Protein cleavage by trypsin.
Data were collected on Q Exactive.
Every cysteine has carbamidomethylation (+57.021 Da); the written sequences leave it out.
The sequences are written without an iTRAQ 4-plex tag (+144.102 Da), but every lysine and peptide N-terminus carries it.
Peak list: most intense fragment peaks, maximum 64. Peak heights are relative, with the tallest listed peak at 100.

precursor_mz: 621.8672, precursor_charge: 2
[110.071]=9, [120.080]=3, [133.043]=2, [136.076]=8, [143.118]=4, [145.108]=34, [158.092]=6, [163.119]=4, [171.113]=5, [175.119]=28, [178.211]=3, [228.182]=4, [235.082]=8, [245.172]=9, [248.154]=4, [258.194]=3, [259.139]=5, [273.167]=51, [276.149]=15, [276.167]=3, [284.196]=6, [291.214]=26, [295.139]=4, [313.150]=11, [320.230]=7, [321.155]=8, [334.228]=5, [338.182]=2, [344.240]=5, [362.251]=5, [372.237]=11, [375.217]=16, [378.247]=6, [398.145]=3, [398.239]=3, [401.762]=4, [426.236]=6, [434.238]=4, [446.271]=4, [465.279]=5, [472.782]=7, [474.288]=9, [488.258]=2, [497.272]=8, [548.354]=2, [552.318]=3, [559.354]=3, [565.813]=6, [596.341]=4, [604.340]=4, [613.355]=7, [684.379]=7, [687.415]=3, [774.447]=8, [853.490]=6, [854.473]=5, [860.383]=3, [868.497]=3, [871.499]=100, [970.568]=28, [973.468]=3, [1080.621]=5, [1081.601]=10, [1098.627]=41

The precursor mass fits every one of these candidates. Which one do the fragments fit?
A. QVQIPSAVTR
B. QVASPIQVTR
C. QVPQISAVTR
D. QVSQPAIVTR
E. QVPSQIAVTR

E

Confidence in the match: 0.99
Peak labels: 143.118 = internal-AV-CO; 145.108 = tag ion; 158.092 = y1-NH3; 171.113 = internal-AV; 175.119 = y1; 245.172 = a1; 259.139 = y2-NH3; 273.167 = b1; 276.167 = y2; 284.196 = internal-IAV; 295.139 = internal-PSQ-H2O; 313.150 = internal-PSQ; 344.240 = a2; 372.237 = b2; 426.236 = internal-PSQI; 446.271 = y4; 497.272 = internal-PSQIA; 559.354 = y5; 596.341 = internal-PSQIAV; 613.355 = precursor-NH3++; 684.379 = b5; 687.415 = y6; 774.447 = y7; 853.490 = y8-H2O; 854.473 = y8-NH3; 868.497 = b7; 871.499 = y8; 970.568 = y9